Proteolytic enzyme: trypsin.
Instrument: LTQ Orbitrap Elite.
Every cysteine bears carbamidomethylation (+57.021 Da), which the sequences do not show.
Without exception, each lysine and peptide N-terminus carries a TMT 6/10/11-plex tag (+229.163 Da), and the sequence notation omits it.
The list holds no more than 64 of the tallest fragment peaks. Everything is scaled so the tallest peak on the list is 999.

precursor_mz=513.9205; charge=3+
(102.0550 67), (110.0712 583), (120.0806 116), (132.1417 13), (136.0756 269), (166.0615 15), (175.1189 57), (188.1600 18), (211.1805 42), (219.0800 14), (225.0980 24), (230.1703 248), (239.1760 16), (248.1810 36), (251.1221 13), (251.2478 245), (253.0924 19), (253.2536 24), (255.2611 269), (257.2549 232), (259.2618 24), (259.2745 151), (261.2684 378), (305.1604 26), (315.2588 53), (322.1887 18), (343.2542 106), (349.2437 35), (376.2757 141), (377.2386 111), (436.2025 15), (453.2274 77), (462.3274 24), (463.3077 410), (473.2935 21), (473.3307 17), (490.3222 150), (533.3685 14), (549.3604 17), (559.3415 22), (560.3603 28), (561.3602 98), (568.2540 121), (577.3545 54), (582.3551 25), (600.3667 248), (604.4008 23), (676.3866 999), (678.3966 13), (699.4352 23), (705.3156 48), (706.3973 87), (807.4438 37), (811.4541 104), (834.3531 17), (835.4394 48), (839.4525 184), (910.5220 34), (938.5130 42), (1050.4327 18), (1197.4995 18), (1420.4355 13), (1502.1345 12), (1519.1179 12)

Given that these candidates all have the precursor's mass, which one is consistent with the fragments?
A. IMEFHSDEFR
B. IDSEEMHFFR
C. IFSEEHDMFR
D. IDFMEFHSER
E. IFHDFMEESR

The answer is IFSEEHDMFR, option C. Matching the b and y ions to the spectrum gives 4 for A, 4 for B, 13 for C, 3 for D and 5 for E.

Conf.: confident, 99%
Peak assignments: immonium E = 102.0550, immonium H = 110.0712, immonium F = 120.0806, y1 = 175.1189, tag ion = 230.1703, y2-NH3 = 305.1604, a1 = 315.2588, y2 = 322.1887, b1 = 343.2542, y3-NH3 = 436.2025, y3 = 453.2274, a2 = 462.3274, b2 = 490.3222, a3 = 549.3604, b3-H2O = 559.3415, y4 = 568.2540, b3 = 577.3545, y5 = 705.3156, b4 = 706.3973, a5 = 807.4438, y6 = 834.3531, b5 = 835.4394, y8 = 1050.4327, y9 = 1197.4995
Likely also present: FLADYVHSK/3 at m/z 513.30, with y1 = 376.2757, y2 = 463.3077, b3 = 561.3602, y3 = 600.3667, b4 = 676.3866, y4 = 699.4352, b5 = 839.4525, b6 = 938.5130